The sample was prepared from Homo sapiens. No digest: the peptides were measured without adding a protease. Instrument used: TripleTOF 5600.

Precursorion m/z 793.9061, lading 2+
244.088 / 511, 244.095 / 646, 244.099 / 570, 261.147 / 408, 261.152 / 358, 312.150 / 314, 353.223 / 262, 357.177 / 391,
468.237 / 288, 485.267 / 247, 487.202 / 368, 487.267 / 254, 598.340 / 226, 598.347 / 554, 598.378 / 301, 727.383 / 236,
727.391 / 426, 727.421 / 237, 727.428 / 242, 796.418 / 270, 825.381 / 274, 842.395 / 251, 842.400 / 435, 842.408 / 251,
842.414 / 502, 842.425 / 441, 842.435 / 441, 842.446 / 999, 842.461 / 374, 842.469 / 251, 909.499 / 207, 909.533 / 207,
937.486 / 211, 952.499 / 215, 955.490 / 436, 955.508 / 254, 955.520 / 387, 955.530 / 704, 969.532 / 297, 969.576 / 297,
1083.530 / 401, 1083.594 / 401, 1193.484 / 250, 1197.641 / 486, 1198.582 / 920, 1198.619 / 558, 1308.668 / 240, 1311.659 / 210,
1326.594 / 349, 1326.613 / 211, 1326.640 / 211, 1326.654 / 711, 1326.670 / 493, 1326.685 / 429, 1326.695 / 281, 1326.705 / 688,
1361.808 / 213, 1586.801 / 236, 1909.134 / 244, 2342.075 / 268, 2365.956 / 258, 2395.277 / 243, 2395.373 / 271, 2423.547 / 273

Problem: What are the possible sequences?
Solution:
1. KIDQIEDLQDQLE (99%)

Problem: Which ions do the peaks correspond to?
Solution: 261.147 (y2+), 357.177 (internal-IDQ), 468.237 (b4-NH3+), 485.267 (b4+), 487.202 (y4-NH3+), 598.347 (b5+), 727.383 (y6-H2O+), 727.391 (b6+), 825.381 (b7-NH3+), 842.395 (y7-H2O+), 842.425 (b7+), 937.486 (b8-H2O+), 955.508 (b8+), 1083.594 (b9+), 1198.582 (b10+), 1308.668 (b11-H2O+), 1326.654 (b11+), 1586.801 (prec+)

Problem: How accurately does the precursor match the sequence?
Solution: The m/z should be 793.8990 in theory, so the error is +8.9 ppm.

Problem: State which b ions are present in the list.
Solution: b4, b5, b6, b7, b8, b9, b10 and b11.